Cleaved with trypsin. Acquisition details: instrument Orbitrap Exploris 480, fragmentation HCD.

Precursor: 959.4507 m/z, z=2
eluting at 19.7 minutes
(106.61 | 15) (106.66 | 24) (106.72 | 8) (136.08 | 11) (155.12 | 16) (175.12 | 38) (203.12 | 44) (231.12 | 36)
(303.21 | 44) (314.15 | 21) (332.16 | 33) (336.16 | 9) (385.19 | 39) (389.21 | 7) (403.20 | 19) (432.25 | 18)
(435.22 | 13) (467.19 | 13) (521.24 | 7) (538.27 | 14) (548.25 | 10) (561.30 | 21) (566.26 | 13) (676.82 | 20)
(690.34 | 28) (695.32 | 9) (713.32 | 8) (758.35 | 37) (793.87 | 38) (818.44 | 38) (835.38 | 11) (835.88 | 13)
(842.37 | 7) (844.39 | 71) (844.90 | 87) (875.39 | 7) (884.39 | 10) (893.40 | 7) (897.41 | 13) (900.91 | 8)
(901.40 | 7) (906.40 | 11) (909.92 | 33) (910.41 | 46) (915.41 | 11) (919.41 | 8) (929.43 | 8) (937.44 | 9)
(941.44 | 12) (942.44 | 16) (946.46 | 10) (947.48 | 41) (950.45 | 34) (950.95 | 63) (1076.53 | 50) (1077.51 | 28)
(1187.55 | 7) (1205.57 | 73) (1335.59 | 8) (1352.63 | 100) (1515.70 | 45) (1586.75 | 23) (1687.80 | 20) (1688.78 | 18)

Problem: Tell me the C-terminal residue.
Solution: Arginine, R.

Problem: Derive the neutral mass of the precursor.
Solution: The value is 1916.887 Da, the product of (m/z − 1.00728) and 2.

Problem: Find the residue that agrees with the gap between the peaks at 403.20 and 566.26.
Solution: A residue mass of 163.06, that of tyrosine (Y), matches the observed gap of 163.06.

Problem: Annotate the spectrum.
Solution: 136.08 -> imm. Y, 175.12 -> y1, 203.12 -> a2, 231.12 -> b2, 303.21 -> y2, 314.15 -> b3-H2O, 332.16 -> b3, 336.16 -> internal-TAY, 385.19 -> b4-H2O, 403.20 -> b4, 432.25 -> y3, 467.19 -> internal-MTAY, 538.27 -> a5, 548.25 -> b5-H2O, 561.30 -> y4, 566.26 -> b5, 676.82 -> y10++, 690.34 -> y5, 695.32 -> b6-H2O, 713.32 -> b6, 758.35 -> y11++, 793.87 -> y12++, 818.44 -> y6, 835.38 -> y13-H2O++, 835.88 -> y13-NH3++, 842.37 -> b7, 844.39 -> y13++, 844.90 -> y13++ M+1, 900.91 -> y14-H2O++, 901.40 -> y14-NH3++, 909.92 -> y14++, 910.41 -> y14++ M+1, 947.48 -> y7, 950.45 -> precursor-H2O++, 950.95 -> precursor-NH3++, 1076.53 -> y8, 1187.55 -> y9-H2O, 1205.57 -> y9, 1335.59 -> y10-NH3, 1352.63 -> y10, 1515.70 -> y11, 1586.75 -> y12, 1687.80 -> y13

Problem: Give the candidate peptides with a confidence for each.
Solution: VMTAYFEEEKEEEKR
Estimated probability: 0.99
Could also be: nothing close

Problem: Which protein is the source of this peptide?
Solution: peptidylprolyl isomerase (Celly_0268, F0RH65, Cellulophaga lytica), residues 222 to 236.

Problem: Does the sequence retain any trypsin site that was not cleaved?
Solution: Missed cleavages: 2; C-terminal to K10 and K14.

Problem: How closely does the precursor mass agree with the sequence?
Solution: From the calculated m/z, 959.4486, an error of +2.2 ppm follows.

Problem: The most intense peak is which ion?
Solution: m/z 1352.63: y10, the last 10 residues (FEEEKEEEKR), charge 1+.